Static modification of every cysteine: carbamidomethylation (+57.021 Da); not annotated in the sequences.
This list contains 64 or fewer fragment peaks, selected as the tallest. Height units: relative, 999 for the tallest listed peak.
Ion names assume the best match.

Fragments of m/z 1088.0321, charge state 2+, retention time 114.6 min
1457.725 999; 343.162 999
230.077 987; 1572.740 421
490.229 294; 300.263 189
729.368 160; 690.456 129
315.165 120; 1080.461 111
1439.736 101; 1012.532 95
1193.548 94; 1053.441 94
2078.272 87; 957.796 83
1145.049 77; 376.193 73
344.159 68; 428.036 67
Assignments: y8 (1012.532) | y12 (1457.725) | y12^2+ (729.368) | y13 +D (1572.740) | b2 +DN (230.077) | b3 +I (343.162) | b4 +F (490.229) | y12-18 (1439.736) | a3 (315.165)
Top hit: DNIFIDPGYQTFEQELNK(+4)
Probability: 0.90
Mods: a SILAC label on K18 | Explained intensity: 80% | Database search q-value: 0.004 | Protein: Zinc finger MYM-type protein 2 (ZMYM2, Q9UBW7) | Location: 1160-1177 | Species: Homo sapiens | Measured neutral mass: 2174.050 Da | Stretches of unproven order: D1-N2, P7-Q10, T11-K18

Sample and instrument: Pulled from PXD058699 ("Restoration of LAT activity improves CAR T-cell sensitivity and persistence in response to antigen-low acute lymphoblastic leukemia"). Sample origin: Homo sapiens. Enzyme used for proteolysis: trypsin. Mass spectrometer Q Exactive HF-X, fragmentation HCD.